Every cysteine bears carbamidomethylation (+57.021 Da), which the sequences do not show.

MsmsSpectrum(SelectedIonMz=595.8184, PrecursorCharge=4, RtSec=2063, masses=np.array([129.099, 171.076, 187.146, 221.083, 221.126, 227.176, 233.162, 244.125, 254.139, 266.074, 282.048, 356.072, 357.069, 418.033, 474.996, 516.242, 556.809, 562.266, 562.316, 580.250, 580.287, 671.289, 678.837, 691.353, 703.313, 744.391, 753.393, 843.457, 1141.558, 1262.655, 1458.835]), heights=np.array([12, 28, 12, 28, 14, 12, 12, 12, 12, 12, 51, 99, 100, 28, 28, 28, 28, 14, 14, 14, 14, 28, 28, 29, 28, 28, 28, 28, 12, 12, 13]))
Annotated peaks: 562.316 [y5], 691.353 [y6 +E], 744.391 [b6], 843.457 [b7 +V], 753.393 [b13^2]
Likeliest peptide: QHLEHVVSTVFLDALESQISK (probable)
Mods: none; Calculated mass: 2379.2434 Da; Mass error: +0.4 ppm; Observed mass: 2379.244 Da; Order not shown by the fragments: Q1-V6, S8-D13, A14-L15, S17-K21

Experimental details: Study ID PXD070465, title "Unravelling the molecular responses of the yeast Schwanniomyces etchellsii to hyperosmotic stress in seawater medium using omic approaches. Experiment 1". Sample details: organism: Schwanniomyces etchellsii; strain: CECT 11406; material: yeast cells. The digestion used trypsin. The instrument in this experiment was TripleTOF 6600+.